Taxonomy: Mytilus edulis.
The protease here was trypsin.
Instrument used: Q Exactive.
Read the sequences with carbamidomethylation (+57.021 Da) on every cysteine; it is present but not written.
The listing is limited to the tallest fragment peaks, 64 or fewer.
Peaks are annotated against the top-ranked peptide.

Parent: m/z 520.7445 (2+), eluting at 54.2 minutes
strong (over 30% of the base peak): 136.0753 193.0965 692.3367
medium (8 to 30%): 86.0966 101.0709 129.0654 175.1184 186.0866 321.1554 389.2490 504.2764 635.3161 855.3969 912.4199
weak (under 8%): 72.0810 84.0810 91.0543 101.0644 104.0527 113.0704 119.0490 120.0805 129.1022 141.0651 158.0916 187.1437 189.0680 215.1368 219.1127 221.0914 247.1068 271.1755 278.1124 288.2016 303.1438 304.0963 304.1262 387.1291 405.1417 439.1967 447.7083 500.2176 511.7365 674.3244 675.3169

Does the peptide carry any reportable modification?
No.

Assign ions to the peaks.
86.0966  immonium L/I
101.0709  a2
104.0527  immonium M
129.0654  b2
136.0753  immonium Y
158.0916  a3
175.1184  y1
186.0866  b3
187.1437  internal TI-CO
189.0680  internal GM
193.0965  internal GY-CO
215.1368  internal TI
221.0914  internal GY
271.1755  y2-NH3
278.1124  internal GYG
288.2016  y2
304.0963  internal GMD
389.2490  y3
405.1417  internal GMDT
447.7083  y8-H2O(2+)
504.2764  y4
511.7365  precursor-H2O(2+)
635.3161  y5
674.3244  y6-H2O
675.3169  y6-NH3
692.3367  y6
855.3969  y7
912.4199  y8

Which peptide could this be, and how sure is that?
GAGYGMDTIR
P(correct): 0.99

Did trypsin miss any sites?
None.

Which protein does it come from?
2-oxoisovalerate dehydrogenase subunit alpha (MEDL_18244, A0A8S3R720), residues 271 to 280.

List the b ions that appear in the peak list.
b2 and b3.